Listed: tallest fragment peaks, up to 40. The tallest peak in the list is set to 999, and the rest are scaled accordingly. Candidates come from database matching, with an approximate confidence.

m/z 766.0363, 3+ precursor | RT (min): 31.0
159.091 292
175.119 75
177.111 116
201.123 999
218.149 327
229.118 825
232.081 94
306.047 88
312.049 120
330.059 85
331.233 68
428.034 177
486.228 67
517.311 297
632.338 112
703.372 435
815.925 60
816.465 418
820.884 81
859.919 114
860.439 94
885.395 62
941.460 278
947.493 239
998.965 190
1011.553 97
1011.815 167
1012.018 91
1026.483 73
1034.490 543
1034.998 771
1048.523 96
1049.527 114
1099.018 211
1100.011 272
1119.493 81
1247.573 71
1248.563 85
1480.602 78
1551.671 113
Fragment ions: [(159.09, "W immonium"), (201.12, "a(2)"), (218.15, "y(2)"), (229.12, "b(2)"), (331.23, "y(3)"), (517.31, "y(4)"), (632.34, "y(5)"), (703.37, "y(6)"), (816.47, "y(7)"), (859.92, "y(16)++"), (941.46, "y(17)++"), (947.49, "y(8)"), (998.97, "y(18)++"), (1034.49, "y(19)++"), (1035.00, "y(19)++ 13C"), (1099.02, "y(20)++"), (1119.49, "b(11)"), (1248.56, "b(12)")]
Likeliest peptide: VEADYGDRAAAETMLADWIAK
Probability: 99%
Molecular formula: C100H154N26O34S; Share of listed intensity explained: 73%; Bond coverage: 14 of 20; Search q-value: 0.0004; Taxon: Caulobacter vibrioides; Precursor neutral mass: 2295.087 Da; Order not fixed by the main ion series: G6-A11, A20-K21

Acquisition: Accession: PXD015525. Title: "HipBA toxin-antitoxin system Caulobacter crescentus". Biological source: Caulobacter vibrioides NA1000. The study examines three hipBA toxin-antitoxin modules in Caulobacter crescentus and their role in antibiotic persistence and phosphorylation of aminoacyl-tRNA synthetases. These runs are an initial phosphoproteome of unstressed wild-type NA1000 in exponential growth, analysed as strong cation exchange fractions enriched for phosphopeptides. Recorded for this sample: strain: NA1000; material: cells; genotype: wild type; time: exponential phase; medium: PYE; extract: SCX fraction, IMAC phosphopeptide enrichment. The proteins were cleaved with trypsin. The mass spectrometer used was Q Exactive, with HCD as the fragmentation method.